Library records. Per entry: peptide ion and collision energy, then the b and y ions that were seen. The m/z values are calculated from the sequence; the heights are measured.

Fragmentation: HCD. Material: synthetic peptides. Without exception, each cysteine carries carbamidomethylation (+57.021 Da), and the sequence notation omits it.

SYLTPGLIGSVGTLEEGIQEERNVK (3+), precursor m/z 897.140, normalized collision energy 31
147.113 2 y1
246.181 1 y2
251.103 30 b2
364.187 14 b3
465.234 12 b4
516.325 2 y4
601.312 1 y10^2+
645.368 3 y5
732.393 2 b7
774.410 3 y6
801.410 7 y14^2+
845.477 2 b8
850.944 5 y15^2+
894.460 4 y16^2+
902.469 3 y7
922.971 32 y17^2+
979.513 23 y18^2+
1015.553 1 y8
1036.055 5 y19^2+
1064.566 11 y20^2+
1072.575 4 y9
1113.092 100 y21^2+
1163.616 17 y22^2+
1201.617 3 y10
1220.158 4 y23^2+
1330.660 4 y11
1443.744 2 y12
1544.792 2 y13
1601.813 6 y14
1844.935 3 y17

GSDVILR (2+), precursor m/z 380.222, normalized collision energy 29
145.061 24 b2
175.119 39 y1
250.681 1 y4^2+
260.088 19 b3
288.203 36 y2
359.156 3 b4
401.287 100 y3
472.240 1 b5
500.355 65 y4
615.382 82 y5

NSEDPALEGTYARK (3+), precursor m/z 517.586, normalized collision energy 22
147.113 7 y1
202.082 31 b2
331.125 4 b3
348.195 5 y6^2+
412.717 6 y7^2+
446.152 7 b4
553.304 77 y10^2+
610.817 67 y11^2+
675.338 100 y12^2+
718.854 46 y13^2+